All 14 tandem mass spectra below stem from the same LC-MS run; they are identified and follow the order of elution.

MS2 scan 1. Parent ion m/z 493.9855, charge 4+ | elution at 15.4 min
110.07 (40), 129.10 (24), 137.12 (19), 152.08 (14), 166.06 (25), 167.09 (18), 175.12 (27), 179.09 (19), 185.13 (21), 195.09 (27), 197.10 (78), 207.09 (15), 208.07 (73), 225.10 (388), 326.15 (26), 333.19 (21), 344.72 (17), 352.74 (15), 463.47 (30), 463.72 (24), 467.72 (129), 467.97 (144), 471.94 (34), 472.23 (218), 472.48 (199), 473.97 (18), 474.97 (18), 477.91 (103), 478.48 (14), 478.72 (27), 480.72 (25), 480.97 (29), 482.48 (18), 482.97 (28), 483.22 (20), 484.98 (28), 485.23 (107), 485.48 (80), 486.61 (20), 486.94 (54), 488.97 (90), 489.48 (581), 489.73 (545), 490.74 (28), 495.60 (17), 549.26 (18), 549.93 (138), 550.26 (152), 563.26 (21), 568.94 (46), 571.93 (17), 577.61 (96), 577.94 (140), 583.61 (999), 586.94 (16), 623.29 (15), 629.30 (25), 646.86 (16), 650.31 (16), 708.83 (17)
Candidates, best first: {"SHTSEGTRSRSHTSEGTR": "99%"}
PTMs: none | Monoisotopic mass: 1971.9107 Da | Precursor mass error: +1.1 ppm | Bond coverage: 9 of 17 | Stretches of unproven order: S4-E5, G6-R10, S11-H12, S14-E15, G16-T17
Explained peaks:
y(1)	175.12
y(3)	333.19
y(5)	549.26
y(6)	650.31
y(13)+++	477.91
y(15)+++	549.93
y(16)+++	583.61
y(17)+++	629.30
y(17)++++	472.23
b(2)	225.10
b(3)	326.15
b(10)++	550.26
b(2)-H2O	207.09
a(2)	197.10
precursor-H2O++++	489.48
precursor-NH3++++	489.73
immonium H	110.07
y(17)++++ iso1	472.48

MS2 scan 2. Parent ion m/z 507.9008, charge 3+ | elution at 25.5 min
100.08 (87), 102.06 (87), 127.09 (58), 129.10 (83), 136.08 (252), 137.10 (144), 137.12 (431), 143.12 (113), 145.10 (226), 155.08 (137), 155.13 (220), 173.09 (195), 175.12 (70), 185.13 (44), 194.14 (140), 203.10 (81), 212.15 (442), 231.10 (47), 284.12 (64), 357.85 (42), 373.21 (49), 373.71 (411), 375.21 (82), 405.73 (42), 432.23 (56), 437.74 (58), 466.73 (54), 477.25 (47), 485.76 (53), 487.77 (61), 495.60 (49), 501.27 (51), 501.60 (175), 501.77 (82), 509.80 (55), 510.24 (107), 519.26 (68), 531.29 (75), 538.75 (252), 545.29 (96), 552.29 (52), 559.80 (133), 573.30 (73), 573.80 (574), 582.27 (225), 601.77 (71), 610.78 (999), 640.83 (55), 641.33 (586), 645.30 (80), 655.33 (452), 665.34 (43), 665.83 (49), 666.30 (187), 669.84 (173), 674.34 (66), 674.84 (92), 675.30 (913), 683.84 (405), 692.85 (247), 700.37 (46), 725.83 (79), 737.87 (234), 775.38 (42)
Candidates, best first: {"ATEGSGSMRGGGGGNAR": "99%"}
PTMs: none | Monoisotopic mass: 1520.6750 Da | Precursor mass error: +3.7 ppm | Bond coverage: 9 of 16 | Stretches of unproven order: M8-R9, G10-A16
Explained peaks:
y(1)	175.12
y(8)	645.30
y(10)++	466.73
y(11)++	510.24
y(12)++	538.75
y(13)++	582.27
y(14)++	610.78
y(15)++	675.30
y(16)++	725.83
b(2)	173.09
y(14)-H2O++	601.77
y(15)-H2O++	666.30
b(2)-H2O	155.08
b(3)-H2O	284.12
a(2)	145.10
immonium E	102.06

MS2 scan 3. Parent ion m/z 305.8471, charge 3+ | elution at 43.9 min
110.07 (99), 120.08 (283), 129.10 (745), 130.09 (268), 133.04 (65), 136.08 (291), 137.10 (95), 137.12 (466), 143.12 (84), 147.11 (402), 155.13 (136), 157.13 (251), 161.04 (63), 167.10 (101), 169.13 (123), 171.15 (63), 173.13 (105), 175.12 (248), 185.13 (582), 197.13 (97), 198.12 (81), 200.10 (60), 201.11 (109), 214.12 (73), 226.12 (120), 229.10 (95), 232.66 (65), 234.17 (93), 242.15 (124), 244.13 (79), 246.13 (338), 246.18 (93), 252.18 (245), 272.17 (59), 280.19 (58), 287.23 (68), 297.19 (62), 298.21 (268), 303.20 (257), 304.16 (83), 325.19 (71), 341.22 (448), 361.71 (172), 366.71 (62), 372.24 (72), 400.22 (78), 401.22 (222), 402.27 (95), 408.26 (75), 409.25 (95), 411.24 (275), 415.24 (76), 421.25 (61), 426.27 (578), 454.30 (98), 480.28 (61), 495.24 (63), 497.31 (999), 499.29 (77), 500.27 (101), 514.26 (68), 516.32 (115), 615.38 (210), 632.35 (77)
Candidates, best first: {"GN[Deamidated]KVNVGVK": "99%"}
PTMs: deamidation on N2 | Monoisotopic mass: 914.5185 Da | Precursor mass error: +1.0 ppm | Bond coverage: 7 of 8 | Stretches of unproven order: G1-N2
Explained peaks:
y(1)	147.11
y(2)	246.18
y(3)	303.20
y(4)	402.27
y(5)	516.32
y(6)	615.38
y(7)++	372.24
b(4)	400.22
b(5)	514.26
y(1)-H2O	129.10
y(1)-NH3	130.09
y(5)-NH3	499.29
y(8)-NH3++	421.25

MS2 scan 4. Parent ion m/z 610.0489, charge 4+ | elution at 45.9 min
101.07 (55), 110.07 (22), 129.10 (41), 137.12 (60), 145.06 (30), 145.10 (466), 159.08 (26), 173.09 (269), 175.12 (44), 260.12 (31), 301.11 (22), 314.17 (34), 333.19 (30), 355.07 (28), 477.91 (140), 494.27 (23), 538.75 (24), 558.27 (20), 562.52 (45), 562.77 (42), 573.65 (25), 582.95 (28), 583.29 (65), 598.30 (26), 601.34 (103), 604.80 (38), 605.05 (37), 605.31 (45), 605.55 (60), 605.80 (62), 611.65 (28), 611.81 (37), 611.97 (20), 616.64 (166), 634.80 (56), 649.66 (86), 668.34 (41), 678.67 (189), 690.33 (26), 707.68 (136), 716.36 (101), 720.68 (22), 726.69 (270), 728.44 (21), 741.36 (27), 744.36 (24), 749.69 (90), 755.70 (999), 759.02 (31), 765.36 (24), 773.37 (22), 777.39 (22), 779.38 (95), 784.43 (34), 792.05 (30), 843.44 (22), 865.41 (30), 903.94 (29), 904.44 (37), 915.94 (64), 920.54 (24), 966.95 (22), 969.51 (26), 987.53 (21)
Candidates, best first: {"TASGSSVTSLDGTRSRSHTSEGTR": "90%"}
PTMs: none | Monoisotopic mass: 2436.1589 Da | Precursor mass error: +3.1 ppm | Bond coverage: 11 of 23 | Stretches of unproven order: S9-D11, G12-E21, G22-T23
Explained peaks:
y(1)	175.12
y(3)	333.19
y(13)++	716.36
y(13)+++	477.91
y(16)+++	582.95
y(17)+++	616.64
y(18)+++	649.66
y(19)+++	678.67
y(20)+++	707.68
y(21)+++	726.69
y(22)+++	755.70
y(23)+++	779.38
b(2)	173.09
b(3)	260.12
y(14)-NH3++	765.36
y(16)-NH3++	865.41
y(17)-NH3++	915.94
a(2)	145.10
precursor-H2O++++	605.55
precursor-NH3++++	605.80
internal SG	145.06
internal AS	159.08
immonium H	110.07

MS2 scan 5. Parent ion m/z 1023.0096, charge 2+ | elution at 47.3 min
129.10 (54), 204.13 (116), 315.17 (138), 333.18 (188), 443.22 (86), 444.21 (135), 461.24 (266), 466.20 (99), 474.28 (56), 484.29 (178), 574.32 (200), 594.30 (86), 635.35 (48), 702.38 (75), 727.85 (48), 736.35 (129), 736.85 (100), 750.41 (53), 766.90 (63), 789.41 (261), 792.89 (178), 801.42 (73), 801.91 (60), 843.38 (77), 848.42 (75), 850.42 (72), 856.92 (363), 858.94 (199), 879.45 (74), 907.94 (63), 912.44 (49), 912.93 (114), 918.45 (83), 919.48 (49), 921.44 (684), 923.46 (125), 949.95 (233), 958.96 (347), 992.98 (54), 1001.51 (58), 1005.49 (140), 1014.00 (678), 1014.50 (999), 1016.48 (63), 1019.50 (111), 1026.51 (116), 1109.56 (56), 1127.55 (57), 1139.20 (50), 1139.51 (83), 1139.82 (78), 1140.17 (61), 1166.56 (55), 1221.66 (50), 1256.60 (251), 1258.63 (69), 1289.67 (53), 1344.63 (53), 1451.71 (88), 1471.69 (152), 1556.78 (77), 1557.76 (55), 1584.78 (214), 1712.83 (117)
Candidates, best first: {"AQEHKREFTESQLQEGK": "99%"}
PTMs: none | Monoisotopic mass: 2043.9974 Da | Precursor mass error: +3.6 ppm | Bond coverage: 15 of 16 | Stretches of unproven order: A1-Q2
Explained peaks:
y(2)	204.13
y(3)	333.18
y(4)	461.24
y(5)	574.32
y(6)	702.38
y(7)	789.41
y(8)	918.45
y(9)	1019.50
y(12)	1451.71
y(14)++	858.94
y(15)++	923.46
b(4)	466.20
b(5)	594.30
b(6)	750.41
b(7)	879.45
b(8)	1026.51
b(10)	1256.60
b(12)	1471.69
b(12)++	736.35
b(13)	1584.78
b(13)++	792.89
b(14)	1712.83
b(14)++	856.92
b(15)++	921.44
b(16)++	949.95
y(1)-H2O	129.10
y(3)-H2O	315.17
y(4)-H2O	443.22
y(4)-NH3	444.21
y(14)-NH3++	850.42
b(15)-H2O++	912.44
b(15)-NH3++	912.93
a(13)	1556.78
precursor-H2O++	1014.00
precursor-NH3++	1014.50

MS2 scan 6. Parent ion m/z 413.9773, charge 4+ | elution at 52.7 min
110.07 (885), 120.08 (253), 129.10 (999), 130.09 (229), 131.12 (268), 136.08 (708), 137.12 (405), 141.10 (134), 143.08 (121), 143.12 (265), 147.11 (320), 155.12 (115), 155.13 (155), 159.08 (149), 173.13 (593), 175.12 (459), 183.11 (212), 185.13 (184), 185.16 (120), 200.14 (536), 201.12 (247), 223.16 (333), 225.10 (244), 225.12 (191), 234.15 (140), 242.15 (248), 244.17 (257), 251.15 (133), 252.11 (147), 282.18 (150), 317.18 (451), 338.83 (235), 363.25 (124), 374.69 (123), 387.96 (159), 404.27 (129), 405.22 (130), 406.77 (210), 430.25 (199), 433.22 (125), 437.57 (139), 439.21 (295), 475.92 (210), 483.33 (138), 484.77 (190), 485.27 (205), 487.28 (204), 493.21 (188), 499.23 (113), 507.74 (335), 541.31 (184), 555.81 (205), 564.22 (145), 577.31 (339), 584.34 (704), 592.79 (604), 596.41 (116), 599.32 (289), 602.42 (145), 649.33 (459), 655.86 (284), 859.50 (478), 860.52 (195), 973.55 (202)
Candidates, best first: {"NLKLGIHEDSTNRR": "90%"}
PTMs: none | Monoisotopic mass: 1651.8754 Da | Precursor mass error: +2.8 ppm | Bond coverage: 8 of 13 | Stretches of unproven order: N1-L2, G5-I6, S10-R13
Explained peaks:
y(1)	175.12
y(5)++	317.18
y(6)++	374.69
y(7)++	439.21
y(8)++	507.74
y(8)+++	338.83
y(10)++	592.79
y(11)++	649.33
y(11)+++	433.22
y(12)+++	475.92
y(8)-NH3++	499.23
a(2)	200.14
immonium H	110.07

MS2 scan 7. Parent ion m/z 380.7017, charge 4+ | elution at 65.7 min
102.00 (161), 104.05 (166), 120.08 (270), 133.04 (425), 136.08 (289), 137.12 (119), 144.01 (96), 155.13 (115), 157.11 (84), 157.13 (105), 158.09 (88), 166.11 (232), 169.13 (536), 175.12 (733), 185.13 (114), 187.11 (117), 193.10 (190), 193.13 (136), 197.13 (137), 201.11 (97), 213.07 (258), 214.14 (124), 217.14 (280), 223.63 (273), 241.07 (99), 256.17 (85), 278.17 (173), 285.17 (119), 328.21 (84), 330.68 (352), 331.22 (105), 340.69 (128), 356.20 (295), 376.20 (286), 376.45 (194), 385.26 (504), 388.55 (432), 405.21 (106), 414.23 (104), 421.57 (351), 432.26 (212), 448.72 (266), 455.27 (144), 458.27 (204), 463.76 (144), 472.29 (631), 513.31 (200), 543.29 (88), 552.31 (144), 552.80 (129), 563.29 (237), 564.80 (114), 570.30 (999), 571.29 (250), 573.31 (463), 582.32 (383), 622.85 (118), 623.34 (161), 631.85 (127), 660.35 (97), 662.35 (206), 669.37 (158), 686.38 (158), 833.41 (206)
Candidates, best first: {"C[Carbamidomethyl]PVGYVLREDRR": "90%"}
PTMs: carbamidomethylation on C1 | Monoisotopic mass: 1518.7725 Da | Precursor mass error: +3.4 ppm | Bond coverage: 6 of 11 | Stretches of unproven order: G4-E9
Explained peaks:
y(1)	175.12
y(2)	331.22
y(2)++	166.11
y(3)++	223.63
y(9)++	582.32
y(9)+++	388.55
y(10)++	631.85
y(10)+++	421.57
y(11)++++	340.69
y(1)-H2O	157.11
y(1)-NH3	158.09
y(6)-NH3++	414.23
y(7)-NH3++	463.76
y(9)-H2O++	573.31
y(10)-H2O++	622.85
y(10)-NH3++	623.34
a(1)	133.04
precursor-H2O++++	376.20
immonium Y	136.08
precursor-H2O++++ iso1	376.45

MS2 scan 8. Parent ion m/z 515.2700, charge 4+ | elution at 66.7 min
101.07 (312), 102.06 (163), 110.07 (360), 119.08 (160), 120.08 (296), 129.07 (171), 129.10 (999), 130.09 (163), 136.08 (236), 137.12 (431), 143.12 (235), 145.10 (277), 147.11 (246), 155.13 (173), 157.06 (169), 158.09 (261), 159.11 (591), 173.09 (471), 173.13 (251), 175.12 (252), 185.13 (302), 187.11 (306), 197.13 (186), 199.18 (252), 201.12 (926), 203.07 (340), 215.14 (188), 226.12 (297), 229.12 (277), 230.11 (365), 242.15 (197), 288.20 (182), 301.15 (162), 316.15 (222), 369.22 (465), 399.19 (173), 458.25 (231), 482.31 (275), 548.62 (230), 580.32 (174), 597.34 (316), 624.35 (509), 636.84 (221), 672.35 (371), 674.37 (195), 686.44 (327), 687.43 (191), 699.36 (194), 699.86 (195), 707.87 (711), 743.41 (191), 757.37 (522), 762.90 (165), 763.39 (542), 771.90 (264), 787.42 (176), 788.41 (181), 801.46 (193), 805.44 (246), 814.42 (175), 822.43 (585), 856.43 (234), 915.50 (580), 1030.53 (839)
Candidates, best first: {"VSDLTQAANKN[Deamidated]NDALRQAK": "95%"}
PTMs: deamidation on N11 | Monoisotopic mass: 2057.0501 Da | Precursor mass error: +0.4 ppm | Bond coverage: 11 of 18 | Stretches of unproven order: V1-S2, D3-L4, N9-K10, A14-A18
Explained peaks:
y(1)	147.11
y(6)	686.44
y(7)	801.46
y(8)	915.50
y(8)++	458.25
y(9)	1030.53
y(11)++	636.84
y(12)++	672.35
y(13)++	707.87
y(14)++	771.90
y(15)++	822.43
y(15)+++	548.62
b(2)	187.11
y(1)-H2O	129.10
y(1)-NH3	130.09
y(2)-NH3	201.12
y(13)-NH3++	699.36
y(14)-H2O++	762.90
y(14)-NH3++	763.39
a(2)	159.11
internal TQA	301.15
internal SDL	316.15
immonium Q	101.07
y(13)-NH3++ iso1	699.86

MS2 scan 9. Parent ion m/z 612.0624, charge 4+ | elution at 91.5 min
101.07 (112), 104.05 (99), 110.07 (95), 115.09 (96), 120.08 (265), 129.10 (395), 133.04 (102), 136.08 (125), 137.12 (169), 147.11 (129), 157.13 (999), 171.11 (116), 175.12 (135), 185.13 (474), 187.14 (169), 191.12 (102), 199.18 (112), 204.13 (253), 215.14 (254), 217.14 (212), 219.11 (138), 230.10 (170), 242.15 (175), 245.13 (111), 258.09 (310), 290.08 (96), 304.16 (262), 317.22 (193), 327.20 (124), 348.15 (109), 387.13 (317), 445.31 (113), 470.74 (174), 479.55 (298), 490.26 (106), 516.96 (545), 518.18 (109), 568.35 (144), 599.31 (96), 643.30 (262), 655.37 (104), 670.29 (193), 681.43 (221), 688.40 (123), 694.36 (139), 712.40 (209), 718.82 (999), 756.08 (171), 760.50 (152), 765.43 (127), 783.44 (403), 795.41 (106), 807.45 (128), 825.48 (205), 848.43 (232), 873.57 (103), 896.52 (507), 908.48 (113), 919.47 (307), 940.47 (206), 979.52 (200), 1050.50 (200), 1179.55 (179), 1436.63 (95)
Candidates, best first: {"ALGSPTKQLLPC[Carbamidomethyl]EMAC[Carbamidomethyl]NEKLGK": "99%"}
PTMs: carbamidomethylation on C12 and carbamidomethylation on C16 | Monoisotopic mass: 2444.2226 Da | Precursor mass error: -0.8 ppm | Bond coverage: 16 of 21 | Stretches of unproven order: A1-L2, S4-K7, N17-E18
Explained peaks:
y(1)	147.11
y(2)	204.13
y(3)	317.22
y(4)	445.31
y(6)	688.40
y(7)	848.43
y(8)	919.47
y(9)	1050.50
y(10)	1179.55
y(11)++	670.29
y(12)	1436.63
y(12)++	718.82
y(12)+++	479.55
b(2)	185.13
b(3)	242.15
b(7)	655.37
b(8)	783.44
b(9)	896.52
y(1)-H2O	129.10
b(8)-H2O	765.43
a(2)	157.13
internal LG	171.11
internal PC[Carbamidomethyl]-CO	230.10
internal PC[Carbamidomethyl]	258.09
internal C[Carbamidomethyl]E	290.08
internal PTK	327.20
internal PC[Carbamidomethyl]E	387.13
internal PC[Carbamidomethyl]EM	518.18
internal PTKQL	568.35
internal PTKQLL	681.43
immonium Q	101.07
immonium M	104.05
immonium C(cam)	133.04

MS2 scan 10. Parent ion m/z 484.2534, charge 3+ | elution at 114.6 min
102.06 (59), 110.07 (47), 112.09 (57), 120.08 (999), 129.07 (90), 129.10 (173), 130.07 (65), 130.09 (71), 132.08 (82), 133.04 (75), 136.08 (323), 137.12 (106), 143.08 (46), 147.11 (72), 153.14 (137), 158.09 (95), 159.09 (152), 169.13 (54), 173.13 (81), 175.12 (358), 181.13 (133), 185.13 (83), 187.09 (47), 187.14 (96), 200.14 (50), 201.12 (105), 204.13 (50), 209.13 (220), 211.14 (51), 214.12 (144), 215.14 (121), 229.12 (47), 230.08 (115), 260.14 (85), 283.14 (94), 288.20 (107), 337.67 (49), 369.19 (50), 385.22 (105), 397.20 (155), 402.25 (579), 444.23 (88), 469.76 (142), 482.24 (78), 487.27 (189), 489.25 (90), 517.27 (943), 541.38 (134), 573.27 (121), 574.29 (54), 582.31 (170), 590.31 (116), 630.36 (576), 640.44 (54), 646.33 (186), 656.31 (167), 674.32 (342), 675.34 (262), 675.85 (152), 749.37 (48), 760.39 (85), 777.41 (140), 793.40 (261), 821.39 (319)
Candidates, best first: {"TWRETFLDNLR": "99%"}
PTMs: none | Monoisotopic mass: 1449.7365 Da | Precursor mass error: +1.3 ppm | Bond coverage: 10 of 10 | Stretches of unproven order: none
Explained peaks:
y(1)	175.12
y(2)	288.20
y(3)	402.25
y(4)	517.27
y(5)	630.36
y(6)	777.41
y(9)++	582.31
y(10)++	675.34
b(3)	444.23
b(4)	573.27
b(5)	674.32
b(5)++	337.67
b(6)	821.39
y(1)-NH3	158.09
y(3)-NH3	385.22
y(6)-NH3	760.39
b(5)-H2O	656.31
a(2)	260.14
a(5)	646.33
a(6)	793.40
internal LD-CO	201.12
internal LD	229.12
internal DN	230.08
immonium E	102.06
immonium R-NH3	112.09
immonium F	120.08
immonium W	159.09

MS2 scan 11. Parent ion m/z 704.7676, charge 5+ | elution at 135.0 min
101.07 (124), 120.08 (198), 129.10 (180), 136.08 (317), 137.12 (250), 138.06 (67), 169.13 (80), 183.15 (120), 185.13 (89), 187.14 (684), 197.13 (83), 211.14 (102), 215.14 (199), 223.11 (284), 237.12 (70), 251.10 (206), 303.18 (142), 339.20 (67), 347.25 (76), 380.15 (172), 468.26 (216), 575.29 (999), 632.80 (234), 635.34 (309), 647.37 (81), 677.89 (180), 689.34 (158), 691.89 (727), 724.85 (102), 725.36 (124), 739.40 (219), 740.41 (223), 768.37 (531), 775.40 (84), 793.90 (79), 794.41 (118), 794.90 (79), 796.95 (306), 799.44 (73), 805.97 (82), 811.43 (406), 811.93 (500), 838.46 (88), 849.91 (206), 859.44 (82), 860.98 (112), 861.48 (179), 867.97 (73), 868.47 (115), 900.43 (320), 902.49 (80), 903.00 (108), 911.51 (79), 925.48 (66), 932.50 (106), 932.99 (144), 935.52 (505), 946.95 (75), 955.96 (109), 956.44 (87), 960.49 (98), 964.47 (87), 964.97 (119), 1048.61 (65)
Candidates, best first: {"KLLEGEESRINLPIQTYSALN[Deamidated]FRETSPEQR": "90%"}
PTMs: deamidation on N21 | Monoisotopic mass: 3518.8005 Da | Precursor mass error: +0.3 ppm | Bond coverage: 12 of 29 | Stretches of unproven order: K1-N11, F22-E28, Q29-R30
Explained peaks:
y(2)	303.18
y(9)++	575.29
y(10)++	632.80
y(11)++	689.34
y(12)++	724.85
y(13)++	768.37
y(14)++	849.91
y(15)++	900.43
y(16)++	964.47
b(11)++	635.34
b(12)++	691.89
b(13)++	740.41
b(14)++	796.95
b(15)++	860.98
b(16)++	911.51
b(3)-H2O++	169.13
b(16)-H2O++	902.49
b(16)-NH3++	903.00
internal LP-CO	183.15
internal AL	185.13
internal LP	211.14
internal YS-CO	223.11
internal YS	251.10
internal PIQ	339.20
immonium Q	101.07
immonium F	120.08
immonium Y	136.08
y(12)++ iso1	725.36
b(15)++ iso1	861.48
y(16)++ iso1	964.97

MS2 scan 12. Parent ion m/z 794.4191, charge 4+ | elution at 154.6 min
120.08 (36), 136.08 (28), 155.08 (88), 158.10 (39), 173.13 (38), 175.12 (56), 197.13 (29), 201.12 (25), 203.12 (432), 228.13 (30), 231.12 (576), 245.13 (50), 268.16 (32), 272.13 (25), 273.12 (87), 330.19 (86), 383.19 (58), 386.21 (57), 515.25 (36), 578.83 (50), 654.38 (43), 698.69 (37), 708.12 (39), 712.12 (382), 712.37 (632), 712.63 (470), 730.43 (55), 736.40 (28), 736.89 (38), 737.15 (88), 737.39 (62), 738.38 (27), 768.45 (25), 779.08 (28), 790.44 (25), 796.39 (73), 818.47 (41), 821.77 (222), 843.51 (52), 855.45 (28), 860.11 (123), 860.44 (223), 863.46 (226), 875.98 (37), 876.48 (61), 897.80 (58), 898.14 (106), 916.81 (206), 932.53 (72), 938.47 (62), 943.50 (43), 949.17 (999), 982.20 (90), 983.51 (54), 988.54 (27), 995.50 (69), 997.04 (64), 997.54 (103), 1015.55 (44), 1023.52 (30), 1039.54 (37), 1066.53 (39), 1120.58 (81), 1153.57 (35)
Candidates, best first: {"MVVPGLDGAQIPRDPSQQELPRLLSAAC[Carbamidomethyl]R": "99%"}
PTMs: carbamidomethylation on C28 | Monoisotopic mass: 3173.6438 Da | Precursor mass error: +1.1 ppm | Bond coverage: 12 of 28 | Stretches of unproven order: M1-V2, G8-A9, P12-D14, P15-E19, L20-C28
Explained peaks:
y(1)	175.12
y(10)++	578.83
y(15)++	863.46
y(18)+++	698.69
y(19)+++	736.40
y(20)+++	779.08
y(22)+++	821.77
y(23)+++	860.11
y(24)+++	897.80
y(25)+++	916.81
y(26)+++	949.17
y(26)++++	712.12
y(27)+++	982.20
y(27)++++	736.89
b(2)	231.12
b(3)	330.19
b(7)	712.37
a(2)	203.12
internal PG	155.08
internal LS-CO	173.13
internal VP	197.13
internal LS	201.12
internal PGL	268.16
internal RD	272.13
internal PGLD	383.19
y(27)++++ iso1	737.15
y(27)++++ iso2	737.39
y(23)+++ iso1	860.44
y(24)+++ iso1	898.14

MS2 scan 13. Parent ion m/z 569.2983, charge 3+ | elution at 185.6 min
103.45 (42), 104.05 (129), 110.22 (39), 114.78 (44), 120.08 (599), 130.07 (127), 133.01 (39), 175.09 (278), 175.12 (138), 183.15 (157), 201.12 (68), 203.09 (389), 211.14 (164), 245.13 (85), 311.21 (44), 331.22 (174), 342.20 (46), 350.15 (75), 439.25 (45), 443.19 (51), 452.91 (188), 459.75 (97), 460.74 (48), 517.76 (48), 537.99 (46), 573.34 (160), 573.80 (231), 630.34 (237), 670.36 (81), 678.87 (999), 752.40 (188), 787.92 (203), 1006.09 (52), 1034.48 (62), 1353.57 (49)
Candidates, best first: {"MAFPLLDMVDLERR": "99%"}
PTMs: none | Monoisotopic mass: 1704.8691 Da | Precursor mass error: +2.3 ppm | Bond coverage: 9 of 13 | Stretches of unproven order: L6-D7, M8-D10, L11-E12
Explained peaks:
y(1)	175.12
y(2)	331.22
y(4)	573.34
y(7)++	459.75
y(9)++	573.80
y(10)++	630.34
y(11)++	678.87
y(11)+++	452.91
y(12)++	752.40
y(13)++	787.92
b(2)	203.09
b(3)	350.15
y(5)-H2O	670.36
a(2)	175.09
internal PL-CO	183.15
internal PL	211.14
internal FP	245.13
internal LLD	342.20
immonium M	104.05
immonium F	120.08

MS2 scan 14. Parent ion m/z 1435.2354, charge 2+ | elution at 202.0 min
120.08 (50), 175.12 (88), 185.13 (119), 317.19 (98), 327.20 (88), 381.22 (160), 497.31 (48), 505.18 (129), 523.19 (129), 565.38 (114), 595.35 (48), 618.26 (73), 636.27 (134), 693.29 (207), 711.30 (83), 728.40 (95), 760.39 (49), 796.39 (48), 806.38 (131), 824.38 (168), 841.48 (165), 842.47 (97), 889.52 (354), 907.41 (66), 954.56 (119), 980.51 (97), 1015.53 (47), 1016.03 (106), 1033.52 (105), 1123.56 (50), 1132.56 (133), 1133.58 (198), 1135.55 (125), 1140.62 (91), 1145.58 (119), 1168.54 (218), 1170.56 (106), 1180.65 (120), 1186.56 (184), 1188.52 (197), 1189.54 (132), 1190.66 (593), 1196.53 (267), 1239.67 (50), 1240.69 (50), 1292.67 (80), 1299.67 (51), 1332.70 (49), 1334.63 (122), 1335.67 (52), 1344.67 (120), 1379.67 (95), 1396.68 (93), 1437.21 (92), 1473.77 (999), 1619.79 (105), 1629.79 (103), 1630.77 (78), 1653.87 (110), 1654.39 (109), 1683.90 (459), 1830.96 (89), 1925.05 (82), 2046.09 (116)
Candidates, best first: {"EM[Oxidation]YTLGITNFPIPGEPGFPLNAIYAK": "90%"}
PTMs: oxidation on M2 | Monoisotopic mass: 2868.4408 Da | Precursor mass error: +5.4 ppm | Bond coverage: 8 of 25 | Stretches of unproven order: E1-G6, T8-N9, P11-I12, P13-E15, P16-F18, P19-I23, Y24-K26
Explained peaks:
y(3)	381.22
y(8)	889.52
y(11)	1190.66
y(14)	1473.77
y(16)	1683.90
y(16)++	842.47
y(17)	1830.96
y(19)	2046.09
b(6)	711.30
b(7)	824.38
b(10)	1186.56
b(12)	1396.68
y(14)-H2O++	728.40
b(4)-H2O	523.19
b(5)-H2O	636.27
b(6)-H2O	693.29
b(7)-CH4SO	760.39
b(7)-H2O	806.38
b(8)-H2O	907.41
b(10)-H2O	1168.54
b(12)-NH3	1379.67
a(7)	796.39
internal AI	185.13
immonium F	120.08

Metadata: The origin of the sample is Homo sapiens. Sample details: material: FFPE prostate tissue; extract: whole cell protein extract; method: super-SILAC spike-in, SAX fractionation, Q Exactive. The peptides come from proteins digested with trypsin. Fragmentation | HCD.